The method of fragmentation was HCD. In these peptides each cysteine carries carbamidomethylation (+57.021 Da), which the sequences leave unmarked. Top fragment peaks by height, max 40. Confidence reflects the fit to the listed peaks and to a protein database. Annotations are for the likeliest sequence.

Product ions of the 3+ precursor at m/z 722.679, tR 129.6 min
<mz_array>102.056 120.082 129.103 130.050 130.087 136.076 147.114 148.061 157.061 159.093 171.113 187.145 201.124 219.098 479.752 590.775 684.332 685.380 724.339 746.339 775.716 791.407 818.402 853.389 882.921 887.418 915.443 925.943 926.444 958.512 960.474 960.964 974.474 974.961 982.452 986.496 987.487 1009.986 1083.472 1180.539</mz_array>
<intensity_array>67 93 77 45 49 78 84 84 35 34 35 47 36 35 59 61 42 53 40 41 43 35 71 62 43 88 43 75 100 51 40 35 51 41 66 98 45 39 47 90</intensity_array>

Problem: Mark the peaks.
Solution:
mz,ion
148.061,y1 +E
219.098,y2 +A
724.339,y6
853.389,y7 +E
1083.472,y9 +TE
1180.539,y10 +P
590.775,y10++
818.402,y14++
925.943,y16++ +SQ
887.418,b8
986.496,b9 +V
974.474,b17++
1009.986,b18++ +A
130.050,y1-H2O
201.124,internal LS
684.332,internal PTEEAR
102.056,immonium E
120.082,immonium F
926.444,y16++ M+1

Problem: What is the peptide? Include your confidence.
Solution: SDLSQAREVPTEEARMFAE (almost certain, 98%)

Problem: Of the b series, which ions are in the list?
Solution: b8, b9, b17 and b18.